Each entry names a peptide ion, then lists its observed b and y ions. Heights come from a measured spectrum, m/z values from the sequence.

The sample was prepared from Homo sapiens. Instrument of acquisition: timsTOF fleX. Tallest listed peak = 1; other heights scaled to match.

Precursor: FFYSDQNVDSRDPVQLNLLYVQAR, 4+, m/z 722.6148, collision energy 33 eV
295.144 0.560 <b2>
374.215 0.664 <y3>
473.283 0.552 <y4>
609.354 0.224 <y10++>
636.346 1.000 <y5>
680.302 0.813 <b11++>
749.430 0.291 <y6>
786.342 0.284 <b13++>
835.876 0.470 <b14++>
862.515 0.620 <y7>
899.905 0.343 <b15++>
902.368 0.366 <b7>
944.008 0.463 <y16++>
1013.469 0.522 <b17++>
1172.106 0.880 <y20++>

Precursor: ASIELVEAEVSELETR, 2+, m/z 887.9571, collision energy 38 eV
272.160 0.410 <b3>
401.203 0.583 <b4>
405.209 0.792 <y3>
514.287 0.556 <b5>
518.293 0.458 <y4>
613.356 0.771 <b6>
647.336 0.514 <y5>
734.368 1.000 <y6>
742.398 0.972 <b7>
813.435 0.493 <b8>
833.436 0.944 <y7>
942.478 0.521 <b9>
962.479 0.451 <y8>
1033.516 0.451 <y9>
1041.546 0.417 <b10>
1128.578 0.424 <b11>
1162.559 0.556 <y10>
1261.627 0.396 <y11>

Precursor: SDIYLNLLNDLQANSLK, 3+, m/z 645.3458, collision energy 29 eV
479.214 0.194 <b4>
501.764 0.381 <y9++>
592.298 0.209 <b5>
660.367 0.537 <y6>
706.341 0.440 <b6>
773.452 1.000 <y7>
819.425 0.620 <b7>
866.486 0.388 <y15++>
932.509 0.373 <b8>
1002.521 0.433 <y9>

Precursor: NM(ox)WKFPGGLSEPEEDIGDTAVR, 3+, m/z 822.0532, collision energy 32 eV
576.260 0.564 <b4>
601.288 0.970 <y11++>
632.295 0.549 <b11++>
680.821 0.631 <b12++>
723.328 0.782 <b5>
765.868 1.000 <y14++>
934.424 0.368 <b8>
1104.517 0.474 <y10>
1201.570 0.331 <y11>
1263.583 0.662 <b11>

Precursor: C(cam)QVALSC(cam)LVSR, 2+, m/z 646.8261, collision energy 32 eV
262.151 0.336 <y2>
289.096 0.243 <b2>
388.165 0.378 <b3>
459.202 0.327 <b4>
474.303 0.495 <y4>
572.286 0.299 <b5>
634.334 0.229 <y5>
659.318 0.168 <b6>
721.366 0.584 <y6>
834.450 0.622 <y7>
905.487 1.000 <y8>
932.433 0.271 <b8>
1004.556 0.224 <y9>
1132.614 0.238 <y10>

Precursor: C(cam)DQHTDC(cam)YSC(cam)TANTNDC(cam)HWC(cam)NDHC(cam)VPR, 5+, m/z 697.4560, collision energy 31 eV
459.147 0.545 <b7++>
531.271 0.565 <y4>
540.679 0.939 <b8++>
622.258 0.959 <y9++>
642.230 0.808 <b5>
664.210 0.849 <b10++>
757.257 0.626 <b6>
783.357 0.737 <y6>
828.317 1.000 <y12++>
917.288 0.374 <b7>
992.883 0.929 <y15++>
1028.402 0.596 <y16++>
1080.351 0.505 <b8>

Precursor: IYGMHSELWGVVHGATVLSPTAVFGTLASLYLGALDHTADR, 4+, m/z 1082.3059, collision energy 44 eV
462.231 0.625 <y4>
534.775 0.667 <y10++>
599.290 0.299 <y5>
602.276 0.528 <b5>
616.307 0.660 <y11++>
714.317 0.646 <y6>
819.398 1.000 <b15++>
827.401 0.368 <y7>
898.438 0.542 <y8>
919.456 0.826 <b17++>
955.459 0.285 <y9>
975.998 0.569 <b18++>
1010.529 0.347 <y19++>
1019.514 0.875 <b19++>
1046.047 0.319 <y20++>
1068.543 0.368 <y10>
1145.097 0.701 <y22++>
1154.083 0.347 <b22++>
1174.535 0.611 <b10>
1231.607 0.194 <y11>
1245.155 0.729 <y24++>
1356.186 0.583 <b26++>
1431.723 0.326 <y13>

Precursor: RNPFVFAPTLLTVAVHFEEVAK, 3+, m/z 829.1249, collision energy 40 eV
218.150 0.055 <y2>
271.151 0.036 <b2>
307.674 0.058 <b5++>
317.218 0.213 <y3>
368.204 0.073 <b3>
381.208 0.142 <b6++>
416.727 0.159 <b7++>
430.219 0.293 <y7++>
446.261 0.151 <y4>
465.253 0.145 <b8++>
479.753 0.240 <y8++>
515.272 0.453 <y9++>
515.273 0.321 <b4>
515.777 0.397 <b9++>
564.806 0.257 <y10++>
572.319 0.362 <b10++>
575.304 0.210 <y5>
614.341 0.505 <b5>
615.330 0.501 <y11++>
628.861 0.506 <b11++>
671.872 0.367 <y12++>
679.385 0.359 <b12++>
722.372 0.395 <y6>
728.414 0.139 <y13++>
728.919 0.176 <b13++>
761.409 0.508 <b6>
764.438 0.281 <b14++>
778.938 0.032 <y14++>
813.972 0.158 <b15++>
827.464 0.338 <y15++>
832.446 0.962 <b7>
859.431 0.922 <y7>
862.983 0.085 <y16++>
882.501 0.249 <b16++>
929.499 0.023 <b8>
936.517 0.107 <y17++>
956.036 0.242 <b17++>
958.499 0.688 <y8>
986.051 0.035 <y18++>
1020.557 0.192 <b18++>
1029.536 1.000 <y9>
1030.547 0.898 <b9>
1085.078 0.333 <b19++>
1108.112 0.059 <y20++>
1128.605 0.424 <y10>
1134.612 0.232 <b20++>
1143.631 0.431 <b10>
1165.133 0.117 <y21++>
1170.131 0.270 <b21++>
1229.652 0.519 <y11>
1256.715 0.175 <b11>
1342.737 0.157 <y12>
1357.763 0.094 <b12>
1455.821 0.058 <y13>
1456.831 0.096 <b13>
1527.868 0.062 <b14>
1556.868 0.021 <y14>
1626.937 0.010 <b15>
1653.921 0.048 <y15>

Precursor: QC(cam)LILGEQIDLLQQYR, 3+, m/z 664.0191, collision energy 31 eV
338.182 0.918 <y2>
402.181 0.976 <b3>
466.241 0.598 <y3>
515.265 0.812 <b4>
594.299 0.762 <y4>
628.349 0.492 <b5>
685.370 0.107 <b6>
707.383 0.524 <y5>
814.413 0.336 <b7>
820.468 1.000 <y6>
935.495 0.754 <y7>
942.471 0.492 <b8>
1048.579 0.517 <y8>
1170.582 0.680 <b10>
1176.637 0.082 <y9>
1283.666 0.254 <b11>

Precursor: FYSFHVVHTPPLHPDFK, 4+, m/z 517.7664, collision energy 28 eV
294.181 0.471 <y2>
311.139 0.203 <b2>
475.758 0.481 <y8++>
506.261 1.000 <y4>
509.251 0.524 <b8++>
526.282 0.513 <y9++>
608.301 0.337 <b10++>
643.320 0.476 <y5>
644.346 0.315 <y11++>
682.298 0.267 <b5>
693.880 0.545 <y12++>
713.369 0.369 <b12++>
756.404 0.278 <y6>
762.410 0.492 <y13++>
781.367 0.257 <b6>
835.944 0.326 <y14++>
853.457 0.208 <y7>
879.460 0.315 <y15++>
880.435 0.241 <b7>
950.509 0.348 <y8>
1017.494 0.182 <b8>
1051.557 0.401 <y9>
1118.542 0.198 <b9>
1188.616 0.230 <y10>

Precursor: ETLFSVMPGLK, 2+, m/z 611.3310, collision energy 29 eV
231.098 0.219 <b2>
317.218 0.227 <y3>
414.271 0.634 <y4>
491.250 0.298 <b4>
545.312 0.353 <y5>
578.282 0.323 <b5>
644.380 0.475 <y6>
677.350 0.298 <b6>
731.412 0.975 <y7>
878.480 1.000 <y8>
991.565 0.189 <y9>
1092.612 0.092 <y10>

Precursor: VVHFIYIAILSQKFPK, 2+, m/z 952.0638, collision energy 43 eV
483.271 0.873 <b4>
596.355 0.670 <b5>
734.420 0.415 <y6>
759.419 0.372 <b6>
847.504 0.617 <y7>
872.503 1.000 <b7>
960.588 0.447 <y8>
1056.624 0.149 <b9>
1144.709 0.213 <y10>
1307.772 0.564 <y11>

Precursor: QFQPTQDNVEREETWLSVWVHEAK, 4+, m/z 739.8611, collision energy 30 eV
276.134 0.617 <b2>
404.193 1.000 <b3>
484.251 0.550 <y4>
583.320 0.692 <y5>
769.399 0.475 <y6>
851.887 0.792 <b14++>
868.468 0.475 <y7>
955.500 0.933 <y8>
1068.584 0.408 <y9>
1237.093 0.733 <b20++>